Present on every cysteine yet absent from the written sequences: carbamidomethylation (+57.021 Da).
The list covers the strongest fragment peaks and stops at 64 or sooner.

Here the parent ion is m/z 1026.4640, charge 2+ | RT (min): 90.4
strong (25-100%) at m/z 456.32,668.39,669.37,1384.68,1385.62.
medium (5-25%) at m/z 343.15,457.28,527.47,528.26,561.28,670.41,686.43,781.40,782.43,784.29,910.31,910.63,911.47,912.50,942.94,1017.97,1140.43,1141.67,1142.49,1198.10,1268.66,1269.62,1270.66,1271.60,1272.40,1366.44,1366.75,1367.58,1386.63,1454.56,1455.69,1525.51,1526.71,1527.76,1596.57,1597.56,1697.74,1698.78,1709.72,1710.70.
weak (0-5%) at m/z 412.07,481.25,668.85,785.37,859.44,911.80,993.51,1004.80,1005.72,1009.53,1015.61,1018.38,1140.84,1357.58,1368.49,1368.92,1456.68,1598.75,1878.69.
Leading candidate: PAWGDAGEGADDEIPDLPAR
ID confidence: 0.99
Not ruled out: none in contention
Modified residues: none | Elemental formula: C88H130N24O33 | Error: -4.8 ppm | Protein's organism: Prymnesium parvum | Observed mass: 2050.913 Da
Identified fragments:
y3: 343.15
b4: 412.07
y4: 456.32
y6: 668.39
y7: 781.40
b8: 784.29
b8 iso1: 785.37
y8: 910.63
b11-H2O: 1009.53
y10: 1140.43
b12: 1142.49
y12: 1268.66
b14-H2O: 1366.44
b14-NH3: 1367.58
b14-NH3 iso1: 1368.49
b14: 1384.68
y14: 1454.56
b16: 1596.57
y17: 1697.74
b17: 1709.72

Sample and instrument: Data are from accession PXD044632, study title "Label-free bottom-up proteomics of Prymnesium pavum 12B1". Sample origin: Prymnesium parvum. Recorded for this sample: strain: 12B1; material: lyophilized cell pellet; extract: tryptic peptides (urea/SDS lysate). The proteins had been digested by trypsin. Instrument and fragmentation method: Orbitrap Fusion, CID. The fragment scans are low resolution (about ±0.5 m/z).